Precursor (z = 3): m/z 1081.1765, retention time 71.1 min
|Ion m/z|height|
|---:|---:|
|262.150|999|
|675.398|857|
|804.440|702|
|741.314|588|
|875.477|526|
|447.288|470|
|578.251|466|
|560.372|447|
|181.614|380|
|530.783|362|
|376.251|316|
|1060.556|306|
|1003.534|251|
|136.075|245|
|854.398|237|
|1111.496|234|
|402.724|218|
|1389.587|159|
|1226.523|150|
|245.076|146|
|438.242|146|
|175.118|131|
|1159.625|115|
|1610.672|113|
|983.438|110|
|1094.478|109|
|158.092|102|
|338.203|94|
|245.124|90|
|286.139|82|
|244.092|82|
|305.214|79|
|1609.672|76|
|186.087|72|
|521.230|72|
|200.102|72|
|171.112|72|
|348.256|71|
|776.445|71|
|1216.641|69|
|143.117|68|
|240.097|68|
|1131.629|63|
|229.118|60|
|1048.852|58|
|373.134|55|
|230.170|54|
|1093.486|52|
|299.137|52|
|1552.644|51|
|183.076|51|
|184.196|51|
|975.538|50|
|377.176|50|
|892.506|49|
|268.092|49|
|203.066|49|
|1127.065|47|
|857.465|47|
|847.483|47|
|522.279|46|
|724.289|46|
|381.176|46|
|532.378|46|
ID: [+304.2071]-AALDEAQGVGLDSTGYYDQEIYGGSDSR (confidence 99%)
Modified residues: a TMTpro tag on the N-terminus; Formula: C132[13C]7H210N34[15N]2O53; Monoisotopic mass: 3240.5020 Da; Backbone bonds with an ion: 23 of 27; Protein's organism: Homo sapiens; Precursor neutral mass: 3240.508 Da; Residues the ladder does not order: L11-T14, G24-S25
Peak labels: 262.15 = y2, 675.40 = b4, 804.44 = b5, 741.31 = y7, 875.48 = b6, 447.29 = b2, 578.25 = y6, 560.37 = b3, 376.25 = b1, 1060.56 = b8, 1003.53 = b7, 136.08 = imm Y, 854.40 = y8, 1111.50 = y10, 1389.59 = y12, 1226.52 = y11, 245.08 = int DE, 175.12 = y1, 1159.63 = b9, 1610.67 = y14 isotope, 983.44 = y9, 1094.48 = y10-NH3, 158.09 = y1-NH3, 245.12 = y2-NH3, 286.14 = int GLD, 244.09 = int DQ, 305.21 = cleaved tag, 1609.67 = y14, 186.09 = int QG, 521.23 = y5, 200.10 = int AQ, 171.11 = int GL, 348.26 = a1, 776.45 = a5, 1216.64 = b10, 143.12 = int GL-CO, 1131.63 = a9, 229.12 = int LD, 373.13 = int DQE, 1093.49 = y10-H2O, 1552.64 = y13, 975.54 = a7, 377.18 = y3, 203.07 = int DS, 857.47 = b6-H2O, 847.48 = a6, 724.29 = y7-NH3, 532.38 = a3

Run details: The analysed material came from Homo sapiens. Experimental condition: strain: RPE1; material: cells; tmt mix: wild type and Cdh1 mutant, barasertib and untreated. Enzymatic digestion was performed using trypsin. Setup: Orbitrap Eclipse, HCD.